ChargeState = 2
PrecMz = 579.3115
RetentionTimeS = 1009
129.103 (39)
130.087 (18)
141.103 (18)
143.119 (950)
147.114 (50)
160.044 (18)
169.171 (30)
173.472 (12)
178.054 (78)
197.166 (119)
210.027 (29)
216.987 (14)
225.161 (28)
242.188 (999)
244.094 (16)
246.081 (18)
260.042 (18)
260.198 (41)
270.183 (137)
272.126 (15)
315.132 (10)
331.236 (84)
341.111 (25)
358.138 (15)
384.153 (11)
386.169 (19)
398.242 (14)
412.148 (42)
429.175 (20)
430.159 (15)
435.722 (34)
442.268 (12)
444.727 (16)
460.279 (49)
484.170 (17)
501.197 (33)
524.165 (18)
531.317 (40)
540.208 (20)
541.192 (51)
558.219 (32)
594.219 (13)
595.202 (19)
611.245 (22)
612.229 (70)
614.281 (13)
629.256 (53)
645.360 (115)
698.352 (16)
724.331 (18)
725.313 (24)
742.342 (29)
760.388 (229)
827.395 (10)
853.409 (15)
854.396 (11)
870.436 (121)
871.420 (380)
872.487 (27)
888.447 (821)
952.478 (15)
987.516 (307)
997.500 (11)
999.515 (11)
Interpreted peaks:
147.114	y1
260.198	y2
331.236	y3
460.279	y4
531.317	y5
645.360	y6
760.388	y7
888.447	y8
444.727	y8++
987.516	y9
270.183	b2
398.242	b3
698.352	b6
827.395	b7
129.103	y1-H2O
130.087	y1-NH3
442.268	y4-H2O
870.436	y8-H2O
871.420	y8-NH3
435.722	y8-H2O++
143.119	a1
242.188	a2
244.094	internal QD
272.126	internal AEA
315.132	internal NAE
358.138	internal QDN
386.169	internal NAEA
429.175	internal QDNA
430.159	internal DNAE
Ranked matches: {"[+57.0215]-LVQDNAEALK": "leaning"}
Observed mass: 1156.608 Da

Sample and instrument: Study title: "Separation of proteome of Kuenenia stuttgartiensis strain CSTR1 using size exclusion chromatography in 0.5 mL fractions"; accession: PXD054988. Taxonomy: Candidatus Kuenenia stuttgartensis. Recorded for this sample: run type: fraction series; strain: CSTR1; material: cell extract; extract: size exclusion fraction F4 (0.5 mL); fraction: F4. Peptides were generated by digestion with trypsin. Precursors were fragmented using HCD; instrument: Orbitrap Fusion.